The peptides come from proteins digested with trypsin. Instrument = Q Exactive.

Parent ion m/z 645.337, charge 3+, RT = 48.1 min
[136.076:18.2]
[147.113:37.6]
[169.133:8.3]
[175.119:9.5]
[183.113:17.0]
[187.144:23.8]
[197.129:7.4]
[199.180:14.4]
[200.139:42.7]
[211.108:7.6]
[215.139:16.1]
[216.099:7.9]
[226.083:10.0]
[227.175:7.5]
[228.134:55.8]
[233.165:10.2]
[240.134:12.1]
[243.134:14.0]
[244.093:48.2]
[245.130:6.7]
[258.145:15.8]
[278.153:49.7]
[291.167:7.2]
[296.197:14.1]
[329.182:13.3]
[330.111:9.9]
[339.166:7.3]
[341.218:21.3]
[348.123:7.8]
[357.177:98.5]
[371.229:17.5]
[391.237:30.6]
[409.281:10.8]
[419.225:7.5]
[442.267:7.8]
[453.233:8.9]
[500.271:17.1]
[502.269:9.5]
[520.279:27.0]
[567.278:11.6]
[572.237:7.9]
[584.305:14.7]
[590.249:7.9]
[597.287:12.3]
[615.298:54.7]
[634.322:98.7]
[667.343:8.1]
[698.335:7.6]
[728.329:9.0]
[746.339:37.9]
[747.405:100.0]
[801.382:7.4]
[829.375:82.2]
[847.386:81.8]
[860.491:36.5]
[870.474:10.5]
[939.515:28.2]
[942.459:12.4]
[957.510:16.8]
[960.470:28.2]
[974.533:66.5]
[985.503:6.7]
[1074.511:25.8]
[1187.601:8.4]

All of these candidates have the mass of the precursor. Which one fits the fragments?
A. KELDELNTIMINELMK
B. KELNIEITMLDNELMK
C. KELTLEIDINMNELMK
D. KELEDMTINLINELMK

Answer: D

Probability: 99%
Assigned peaks: y1 147.11; y2 278.15; y3 391.24; y4 520.28; y5 634.32; y6 747.41; y7 860.49; y8 974.53; b2 258.15; b3 371.23; b4 500.27; b5 615.30; b6 746.34; b7 847.39; b8 960.47; b9 1074.51; b10 1187.60; y4-H2O 502.27; y8-NH3 957.51; b2-H2O 240.13; b5-H2O 597.29; b6-H2O 728.33; b7-H2O 829.38; b8-H2O 942.46; TI-CO internal 187.14; TI-H2O internal 197.13; LI-CO internal 199.18; IN-CO internal 200.14; TI internal 215.14; NE-CO internal 216.10; NE-H2O internal 226.08; LI internal 227.18; IN internal 228.13; EL internal 243.13; NE internal 244.09; LM internal 245.13; TIN internal 329.18; DMT-H2O internal 330.11; INE-H2O internal 339.17; INL internal 341.22; DMT internal 348.12; INE internal 357.18; TINL internal 442.27